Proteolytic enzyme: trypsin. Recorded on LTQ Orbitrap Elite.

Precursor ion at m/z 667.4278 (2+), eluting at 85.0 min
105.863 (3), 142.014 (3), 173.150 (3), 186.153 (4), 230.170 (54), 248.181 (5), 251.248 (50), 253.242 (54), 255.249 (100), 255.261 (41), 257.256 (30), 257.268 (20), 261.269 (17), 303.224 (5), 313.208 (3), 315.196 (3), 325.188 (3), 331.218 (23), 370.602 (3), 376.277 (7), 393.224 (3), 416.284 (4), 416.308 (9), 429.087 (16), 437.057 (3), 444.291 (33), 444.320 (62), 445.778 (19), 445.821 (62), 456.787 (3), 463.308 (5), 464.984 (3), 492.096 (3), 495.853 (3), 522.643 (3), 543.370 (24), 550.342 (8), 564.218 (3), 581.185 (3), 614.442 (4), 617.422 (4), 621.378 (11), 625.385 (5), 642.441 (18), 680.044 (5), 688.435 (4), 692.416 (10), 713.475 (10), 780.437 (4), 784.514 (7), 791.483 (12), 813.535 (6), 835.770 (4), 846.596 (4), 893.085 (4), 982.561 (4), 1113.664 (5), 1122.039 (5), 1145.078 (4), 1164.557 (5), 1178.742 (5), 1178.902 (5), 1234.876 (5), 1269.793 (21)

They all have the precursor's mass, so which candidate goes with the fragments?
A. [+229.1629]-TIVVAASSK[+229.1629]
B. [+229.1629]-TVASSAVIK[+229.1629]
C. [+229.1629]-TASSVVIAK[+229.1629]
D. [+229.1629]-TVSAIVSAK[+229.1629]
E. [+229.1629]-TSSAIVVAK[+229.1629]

A, i.e. [+229.1629]-TIVVAASSK[+229.1629].

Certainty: 0.99
Fragment assignments:
y1 376.277
y2 463.308
y3 550.342
y4 621.378
y5 692.416
y6 791.483
y7(2+) 445.778
b1 331.218
b3 543.370
b4 642.441
b5 713.475
b6 784.514
a1 303.224
a2 416.308
a4 614.442
cleaved tag 230.170